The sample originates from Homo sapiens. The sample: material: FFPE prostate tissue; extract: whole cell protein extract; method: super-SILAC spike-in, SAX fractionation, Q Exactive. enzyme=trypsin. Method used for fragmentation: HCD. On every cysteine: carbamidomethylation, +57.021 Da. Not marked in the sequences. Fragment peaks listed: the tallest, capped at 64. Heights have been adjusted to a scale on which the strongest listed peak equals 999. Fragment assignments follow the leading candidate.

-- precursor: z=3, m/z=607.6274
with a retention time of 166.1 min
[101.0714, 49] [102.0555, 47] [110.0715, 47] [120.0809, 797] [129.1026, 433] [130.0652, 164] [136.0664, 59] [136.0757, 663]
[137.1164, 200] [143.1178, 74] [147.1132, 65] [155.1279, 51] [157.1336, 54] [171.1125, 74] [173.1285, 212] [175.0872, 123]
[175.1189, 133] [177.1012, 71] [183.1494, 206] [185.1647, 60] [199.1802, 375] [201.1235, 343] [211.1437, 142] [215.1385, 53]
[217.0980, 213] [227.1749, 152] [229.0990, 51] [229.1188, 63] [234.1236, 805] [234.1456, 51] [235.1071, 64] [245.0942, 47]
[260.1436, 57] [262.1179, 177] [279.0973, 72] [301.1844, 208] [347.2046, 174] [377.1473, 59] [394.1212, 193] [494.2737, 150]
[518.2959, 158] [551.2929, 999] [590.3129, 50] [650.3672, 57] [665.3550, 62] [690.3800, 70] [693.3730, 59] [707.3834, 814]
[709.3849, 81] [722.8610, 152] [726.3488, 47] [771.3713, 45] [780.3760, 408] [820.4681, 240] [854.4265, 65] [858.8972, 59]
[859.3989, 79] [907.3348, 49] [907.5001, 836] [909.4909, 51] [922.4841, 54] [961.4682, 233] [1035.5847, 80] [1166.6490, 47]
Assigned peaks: y1 (175.1189) | y3 (347.2046) | y4 (494.2737) | y5 (551.2929) | y6 (650.3672) | y7 (707.3834) | y8 (820.4681) | y9 (907.5001) | y10 (1035.5847) | y10(2+) (518.2959) | y11 (1166.6490) | y12(2+) (665.3550) | y13(2+) (722.8610) | y14(2+) (780.3760) | b2 (262.1179) | b3 (377.1473) | y14-H2O(2+) (771.3713) | b2-NH3 (245.0942) | a2 (234.1236) | int. LG-CO (143.1178) | int. LG (171.1125) | int. SL-CO (173.1285) | int. SL (201.1235) | int. MK (260.1436) | int. DY (279.0973) | immonium F (120.0809) | immonium Y (136.0757)
Proposed sequence: NFDDYMKSLGVGFATR
Confidence in the match: confident, 99%
Could also be: none
Modified residues: none
Formula: C81H121N21O25S
Mass error: +2.2 ppm
Share of listed intensity explained: 65%